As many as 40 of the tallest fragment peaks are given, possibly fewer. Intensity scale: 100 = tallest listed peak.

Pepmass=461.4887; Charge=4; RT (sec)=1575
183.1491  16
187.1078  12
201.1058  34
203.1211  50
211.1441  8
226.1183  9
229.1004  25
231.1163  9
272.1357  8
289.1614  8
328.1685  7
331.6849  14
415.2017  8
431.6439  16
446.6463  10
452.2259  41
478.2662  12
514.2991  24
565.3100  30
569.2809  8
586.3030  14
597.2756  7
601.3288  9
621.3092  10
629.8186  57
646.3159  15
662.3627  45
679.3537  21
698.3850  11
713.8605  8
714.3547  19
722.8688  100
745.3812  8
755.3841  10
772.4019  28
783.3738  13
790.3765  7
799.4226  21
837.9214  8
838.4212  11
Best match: APMVSVSSERHPLYNR (0.99)
Formula: C79H127N25O24S | Mass error: +2.7 ppm | Matched intensity: 81% | Bonds covered: 12 of 15 | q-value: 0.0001 | Protein match: Frizzled-8 (FZD8, Q9H461) | Species: Homo sapiens | Precursor neutral mass: 1841.926 Da | Order taken from the database: A1-P2, S8-E9, N15-R16
Matched peaks: {"y_12++": 722.8688, "y_10++": 629.8186, "int(MV-CO)": 203.1211, "y_5+": 662.3627, "y_3+": 452.2259, "int(PM-CO)": 201.1058, "y_4+": 565.3100, "y_13++": 772.4019, "int(PM)": 229.1004, "y_11++": 679.3537, "y_6+": 799.4226, "y_12-NH3++": 714.3547, "int(PL-CO)": 183.1491, "y_5++": 331.6849, "y_9++": 586.3030, "y_7++": 478.2662, "int(VS)": 187.1078, "y_14++ isotope": 838.4212, "y_10-NH3++": 621.3092, "int(MV)": 231.1163, "y_2-NH3+": 272.1357, "y_12-H2O++": 713.8605, "y_14++": 837.9214, "int(PL)": 211.1441, "int(PMVS)": 415.2017, "y_2+": 289.1614, "int(PMV)": 328.1685}

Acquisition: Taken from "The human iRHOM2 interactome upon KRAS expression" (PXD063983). The sample was sourced from Homo sapiens. Conditions of this sample: material: cells (anti-HA immunoprecipitate); genotype: HA-iRhom2 wild type; treatment: GFP control; medium: DMEM high glucose with 10% FBS; extract: anti-HA pull-down, on-bead tryptic digest. Cleaved with trypsin. How were the spectra acquired? On Q Exactive, using HCD.